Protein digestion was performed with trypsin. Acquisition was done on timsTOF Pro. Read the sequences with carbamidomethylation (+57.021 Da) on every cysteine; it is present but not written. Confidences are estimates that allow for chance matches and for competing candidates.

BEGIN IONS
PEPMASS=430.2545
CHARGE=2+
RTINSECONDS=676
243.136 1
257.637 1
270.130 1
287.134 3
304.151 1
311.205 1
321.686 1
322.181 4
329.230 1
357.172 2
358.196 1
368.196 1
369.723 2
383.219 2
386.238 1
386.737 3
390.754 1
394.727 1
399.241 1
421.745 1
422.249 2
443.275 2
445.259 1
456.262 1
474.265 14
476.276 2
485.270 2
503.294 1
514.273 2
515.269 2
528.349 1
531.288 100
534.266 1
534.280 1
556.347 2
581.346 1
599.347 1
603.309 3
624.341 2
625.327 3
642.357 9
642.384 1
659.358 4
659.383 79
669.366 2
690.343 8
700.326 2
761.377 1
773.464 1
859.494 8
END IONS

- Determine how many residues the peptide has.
  Peptide length = 8 residues.

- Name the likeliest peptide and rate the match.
  SLKGGLER
Confidence: 99%

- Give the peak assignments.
  531.288: y5; 659.383: y6; 474.265: y4; 642.357: y6-NH3; 859.494: prec; 287.134: y2-NH3; 386.737: y7 2+; 556.347: b6; 386.238: b4; 321.686: y6-NH3 2+; 421.745: prec-NH3 2+; 257.637: y5-NH3 2+; 311.205: b3-H2O; 528.349: a6; 456.262: y4-H2O

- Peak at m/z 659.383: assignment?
  At m/z 659.383 the ion is y6, which denotes the last 6 residues (KGGLER), charge 1+.

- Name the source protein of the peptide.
  TonB-dependent outer membrane receptor (CCNA_01034, A0A0H3C8G9), residues 432 to 439.